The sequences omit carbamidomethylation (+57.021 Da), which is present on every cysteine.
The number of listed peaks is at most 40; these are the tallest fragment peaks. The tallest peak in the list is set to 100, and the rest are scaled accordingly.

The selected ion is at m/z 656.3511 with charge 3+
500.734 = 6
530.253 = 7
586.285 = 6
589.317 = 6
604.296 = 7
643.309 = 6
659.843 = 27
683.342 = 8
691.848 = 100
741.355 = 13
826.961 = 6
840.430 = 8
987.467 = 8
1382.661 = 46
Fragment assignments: {"y6": 604.296, "y7 +H": 741.355, "y8 +V": 840.430, "y9 +M[+15.9949]": 987.467, "y11++ +LA": 586.285, "y12++ +N": 643.309, "y13 +P": 1382.661, "y13++": 691.848, "y5-NH3": 530.253, "y13-CH4SO++": 659.843}
First choice: TLLTGVPNLAM[+15.9949]VHGVDGEK
Estimated probability: 0.90
Lower-ranked matches: -
Modified residues: oxidation on M11
Chemical formula: C85H143N23O28S
Theoretical neutral mass: 1966.0194 Da
Mass error: +6.1 ppm
Share of listed intensity explained: 89%
Cleavages seen: 7 of 18

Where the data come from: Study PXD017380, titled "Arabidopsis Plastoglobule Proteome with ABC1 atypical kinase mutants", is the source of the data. Species sampled: Arabidopsis thaliana. Recorded for this sample: strain: Col-0; time: 2.5 weeks growth; medium: soil, 16 hour photoperiod. Proteins were cut into peptides with trypsin. MS instrument: Q Exactive.